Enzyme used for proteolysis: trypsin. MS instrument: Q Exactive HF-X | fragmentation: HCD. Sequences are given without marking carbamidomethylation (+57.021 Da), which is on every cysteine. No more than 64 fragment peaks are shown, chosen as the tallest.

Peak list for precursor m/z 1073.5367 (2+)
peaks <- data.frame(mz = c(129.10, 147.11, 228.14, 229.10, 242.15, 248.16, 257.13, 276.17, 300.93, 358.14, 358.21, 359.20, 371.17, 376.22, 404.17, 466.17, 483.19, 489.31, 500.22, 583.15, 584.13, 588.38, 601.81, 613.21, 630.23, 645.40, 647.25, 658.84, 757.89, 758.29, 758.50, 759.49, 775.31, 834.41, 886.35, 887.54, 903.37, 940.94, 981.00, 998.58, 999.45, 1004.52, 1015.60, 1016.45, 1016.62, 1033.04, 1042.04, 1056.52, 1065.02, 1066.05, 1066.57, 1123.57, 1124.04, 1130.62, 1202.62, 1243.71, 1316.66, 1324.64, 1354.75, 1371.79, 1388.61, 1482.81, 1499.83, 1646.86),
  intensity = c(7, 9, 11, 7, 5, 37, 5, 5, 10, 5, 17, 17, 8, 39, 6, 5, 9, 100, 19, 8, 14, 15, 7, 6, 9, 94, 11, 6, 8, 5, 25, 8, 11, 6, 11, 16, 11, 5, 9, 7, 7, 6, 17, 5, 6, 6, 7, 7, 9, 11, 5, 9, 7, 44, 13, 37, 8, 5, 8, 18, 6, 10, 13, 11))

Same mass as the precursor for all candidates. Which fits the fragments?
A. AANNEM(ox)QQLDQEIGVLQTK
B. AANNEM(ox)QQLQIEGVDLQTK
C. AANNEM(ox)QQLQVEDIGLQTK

A (AANNEM(ox)QQLDQEIGVLQTK). Looking at matched b and y ions, we get 19 for A, 15 for B and 15 for C.

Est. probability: 99%
Identified fragments:
y4 489.31
y6 645.40
y10 1130.62
y3 376.22
y2 248.16
y11 1243.71
y7 758.50
b5 500.22
y12 1371.79
y9 1015.60
y3-NH3 359.20
y3-H2O 358.21
y8 887.54
y5 588.38
y13 1499.83
b6 647.25
b8 903.37
y14 1646.86
b7 775.31
b8-NH3 886.35
y13-NH3 1482.81
y1 147.11
b6-NH3 630.23
p-NH3^2+ 1065.02
b5-NH3 483.19
b4 371.17
y12-NH3 1354.75
y9-NH3 998.58
y1-H2O 129.10
internal NN 229.10
b9-NH3 999.45
b12 1388.61
b3 257.13
internal NNE 358.14
internal QL 242.15
b7-NH3 758.29
b9 1016.45